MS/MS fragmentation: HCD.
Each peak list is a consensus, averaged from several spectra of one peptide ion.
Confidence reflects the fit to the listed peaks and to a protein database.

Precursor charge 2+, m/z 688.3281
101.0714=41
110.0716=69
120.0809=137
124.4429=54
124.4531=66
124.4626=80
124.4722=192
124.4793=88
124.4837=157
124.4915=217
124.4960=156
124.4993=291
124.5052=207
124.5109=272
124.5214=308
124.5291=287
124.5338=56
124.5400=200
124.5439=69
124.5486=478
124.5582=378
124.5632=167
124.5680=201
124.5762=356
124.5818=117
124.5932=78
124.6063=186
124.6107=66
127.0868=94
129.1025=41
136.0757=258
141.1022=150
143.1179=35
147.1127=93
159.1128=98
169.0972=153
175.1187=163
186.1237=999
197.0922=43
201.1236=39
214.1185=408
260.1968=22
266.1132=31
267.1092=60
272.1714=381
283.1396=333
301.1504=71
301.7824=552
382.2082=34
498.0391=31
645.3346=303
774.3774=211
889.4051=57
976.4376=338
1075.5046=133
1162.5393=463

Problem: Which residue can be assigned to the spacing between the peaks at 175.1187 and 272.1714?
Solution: The residue matching the gap of 97.0527 is proline (P), residue mass 97.0528.

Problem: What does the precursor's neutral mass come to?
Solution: 1374.642 Da, calculated as (m/z − 1.00728) × 2.

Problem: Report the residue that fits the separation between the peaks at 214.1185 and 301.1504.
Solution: Gap of 87.0319 observed, consistent with residue mass 87.0320 for serine (S).

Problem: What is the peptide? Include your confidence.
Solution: NVSVSDEPFEPR
Confidence: almost certain, 99%
Alternatives: none found

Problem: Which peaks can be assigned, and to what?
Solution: 120.0809 (immonium F); 175.1187 (y1+); 186.1237 (a2+); 197.0922 (b2-NH3+); 214.1185 (b2+); 272.1714 (y2+); 283.1396 (b3-H2O+); 301.1504 (b3+); 382.2082 (b4-H2O+); 645.3346 (y5+); 774.3774 (y6+); 889.4051 (y7+); 976.4376 (y8+); 1075.5046 (y9+); 1162.5393 (y10+)